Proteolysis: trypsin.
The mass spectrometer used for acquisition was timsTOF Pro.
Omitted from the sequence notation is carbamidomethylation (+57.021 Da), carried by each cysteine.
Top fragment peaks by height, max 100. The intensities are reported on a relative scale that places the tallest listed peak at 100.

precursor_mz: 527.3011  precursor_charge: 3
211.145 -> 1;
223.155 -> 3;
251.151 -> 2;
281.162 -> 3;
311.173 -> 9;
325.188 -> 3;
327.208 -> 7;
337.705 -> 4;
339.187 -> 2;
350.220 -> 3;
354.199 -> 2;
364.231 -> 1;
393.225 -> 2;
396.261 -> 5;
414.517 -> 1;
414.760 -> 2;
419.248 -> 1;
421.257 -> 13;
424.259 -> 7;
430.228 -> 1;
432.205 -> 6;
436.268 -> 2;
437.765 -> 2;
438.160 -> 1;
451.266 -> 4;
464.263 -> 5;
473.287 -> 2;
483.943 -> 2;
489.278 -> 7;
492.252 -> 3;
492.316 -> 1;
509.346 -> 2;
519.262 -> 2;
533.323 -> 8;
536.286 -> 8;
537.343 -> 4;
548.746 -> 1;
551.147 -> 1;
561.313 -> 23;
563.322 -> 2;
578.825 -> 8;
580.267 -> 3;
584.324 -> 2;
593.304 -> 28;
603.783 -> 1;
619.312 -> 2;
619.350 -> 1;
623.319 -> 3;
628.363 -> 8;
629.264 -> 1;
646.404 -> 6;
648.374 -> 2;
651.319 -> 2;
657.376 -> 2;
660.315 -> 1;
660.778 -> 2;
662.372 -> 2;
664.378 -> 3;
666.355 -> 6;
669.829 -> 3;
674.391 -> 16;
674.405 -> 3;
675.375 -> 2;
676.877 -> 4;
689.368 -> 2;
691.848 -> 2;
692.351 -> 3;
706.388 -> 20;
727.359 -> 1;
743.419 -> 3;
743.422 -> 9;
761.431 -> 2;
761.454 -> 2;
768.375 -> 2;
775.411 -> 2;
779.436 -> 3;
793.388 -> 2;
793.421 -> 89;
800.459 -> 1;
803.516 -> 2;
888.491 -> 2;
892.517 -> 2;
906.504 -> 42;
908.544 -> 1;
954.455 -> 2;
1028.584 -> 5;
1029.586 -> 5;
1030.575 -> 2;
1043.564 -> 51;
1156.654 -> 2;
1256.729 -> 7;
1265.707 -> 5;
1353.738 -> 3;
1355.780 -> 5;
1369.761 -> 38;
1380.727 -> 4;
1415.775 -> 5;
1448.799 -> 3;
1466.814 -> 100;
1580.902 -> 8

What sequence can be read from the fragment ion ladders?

Since the precursor at m/z 527.3011 has charge 3+, its neutral mass is 1578.881 Da.

With water plus a proton (19.018) as the starting point, the y ladder from the C-terminus reads:
y ion 421.257: +402.239 = a stretch that the mass alone does not identify
y ion 536.286: +115.029 = D
y ion 593.304: +57.018 = G
y ion 706.388: +113.084 = L/I
y ion 793.421: +87.033 = S
y ion 906.504: +113.083 = L/I
y ion 1043.564: +137.060 = H
y ion 1156.654: +113.090 = L/I
y ion 1369.761: +213.107 = perhaps G + R, or N + V (order unknown)
y ion 1466.814: +97.053 = P
From the final y ion to the whole peptide (MH+): 113.07 = L/I

b ladder from the N-terminus, baseline proton = 1.007:
b2 211.145: +210.138 = perhaps L/I + P (order unknown)
b3 325.188: +114.043 = N
b4 424.259: +99.071 = V
b5 537.343: +113.084 = L/I
b6 674.405: +137.062 = H

That gives LPNVLHLSLGD[gap 402.239]; these steps do not settle the rest. Leu and Ile weigh the same, so both are written L.

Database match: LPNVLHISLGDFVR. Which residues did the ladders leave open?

FVR weighs 402.238, for the gap of 402.239.
The peptide's calculated mass is 1578.888 Da.

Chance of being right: 99%
Fragment matches: y(3) at 421.257; y(4) at 536.286; y(5) at 593.304; y(6) at 706.388; y(7) at 793.421; y(8) at 906.504; y(9) at 1043.564; y(10) at 1156.654; y(10)^2+ at 578.825; y(11)^2+ at 628.363; y(12) at 1369.761; y(13) at 1466.814; b(2) at 211.145; b(3) at 325.188; b(4) at 424.259; b(5) at 537.343; b(6) at 674.405; b(6)^2+ at 337.705; b(8)^2+ at 437.765; y(4)-17 at 519.262; y(6)-17 at 689.368; y(7)-18 at 775.411; y(8)-18 at 888.491; y(11)-18^2+ at 619.350; y(12)-17^2+ at 676.877; y(13)-18 at 1448.799; b(6)-17 at 657.376; a(4) at 396.261; a(5) at 509.346; a(6) at 646.404; int. LH-28 at 223.155; int. LH at 251.151; int. PNV at 311.173; int. VLH at 350.220; int. LHIS at 451.266; int. NVLH at 464.263; int. PNVLH at 561.313